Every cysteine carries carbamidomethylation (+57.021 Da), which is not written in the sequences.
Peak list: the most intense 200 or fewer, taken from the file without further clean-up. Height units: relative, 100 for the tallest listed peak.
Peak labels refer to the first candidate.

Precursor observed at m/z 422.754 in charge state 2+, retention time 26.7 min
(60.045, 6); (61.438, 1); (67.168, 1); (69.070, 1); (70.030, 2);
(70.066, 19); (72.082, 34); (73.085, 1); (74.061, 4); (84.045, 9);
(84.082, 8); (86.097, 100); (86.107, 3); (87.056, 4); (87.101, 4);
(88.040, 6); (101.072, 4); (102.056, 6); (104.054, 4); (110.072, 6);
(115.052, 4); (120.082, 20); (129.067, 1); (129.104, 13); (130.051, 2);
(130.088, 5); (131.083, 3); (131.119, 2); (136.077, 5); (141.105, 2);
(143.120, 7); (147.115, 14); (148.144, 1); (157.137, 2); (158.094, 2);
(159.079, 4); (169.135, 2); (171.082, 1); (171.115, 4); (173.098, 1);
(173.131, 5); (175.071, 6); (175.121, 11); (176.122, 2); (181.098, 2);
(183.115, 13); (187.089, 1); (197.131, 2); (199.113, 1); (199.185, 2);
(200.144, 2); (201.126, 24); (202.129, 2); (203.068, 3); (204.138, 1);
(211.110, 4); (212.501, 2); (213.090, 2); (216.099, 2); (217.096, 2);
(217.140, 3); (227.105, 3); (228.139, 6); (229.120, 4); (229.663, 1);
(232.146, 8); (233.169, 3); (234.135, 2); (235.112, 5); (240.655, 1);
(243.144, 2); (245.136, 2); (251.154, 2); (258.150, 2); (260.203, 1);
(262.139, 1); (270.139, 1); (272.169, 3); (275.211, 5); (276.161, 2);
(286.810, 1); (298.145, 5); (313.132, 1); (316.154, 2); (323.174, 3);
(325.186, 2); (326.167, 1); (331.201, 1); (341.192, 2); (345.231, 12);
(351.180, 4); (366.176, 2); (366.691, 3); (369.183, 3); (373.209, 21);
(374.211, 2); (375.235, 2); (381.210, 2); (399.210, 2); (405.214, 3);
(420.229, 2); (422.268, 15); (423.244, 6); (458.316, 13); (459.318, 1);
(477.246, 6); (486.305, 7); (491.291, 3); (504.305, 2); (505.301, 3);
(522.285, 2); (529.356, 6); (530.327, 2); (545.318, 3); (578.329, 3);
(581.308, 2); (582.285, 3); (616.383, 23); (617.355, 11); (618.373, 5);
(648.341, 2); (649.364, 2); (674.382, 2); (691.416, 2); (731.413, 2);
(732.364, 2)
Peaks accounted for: 175.121 y1; 232.146 y2; 345.231 y3; 458.316 y4; 229.663 y4^2; 529.356 y5; 616.383 y6; 229.120 b2; 316.154 b3; 158.094 y1-NH3; 211.110 b2-H2O; 298.145 b3-H2O; 369.183 b4-H2O; 102.056 a1; 201.126 a2; 131.083 SA-CO internal; 143.120 LG-CO internal; 159.079 SA internal; 171.115 LG internal; 258.150 VSA internal; 60.045 imm(S); 72.082 imm(V); 84.045 imm(E-H2O); 86.097 imm(L/I); 73.085 imm(V) M+1; 87.101 imm(L/I) M+1; 176.122 y1 M+1; 202.129 a2 M+1; 459.318 y4 M+1
Peptide call: EVSALLGR
Reliability: secure
Formula: C36H65N11O12; Monoisotopic mass: 843.4814 Da; Bonds covered: 6 of 7; Species: Homo sapiens; Residues the ladder does not order: E1-V2

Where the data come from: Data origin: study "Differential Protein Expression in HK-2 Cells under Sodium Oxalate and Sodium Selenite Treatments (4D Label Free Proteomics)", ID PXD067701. The sample was sourced from Homo sapiens. Experimental condition: strain: HK-2; material: cells. Proteolytic enzyme: trypsin. Instrument: Q Exactive; fragmentation: HCD.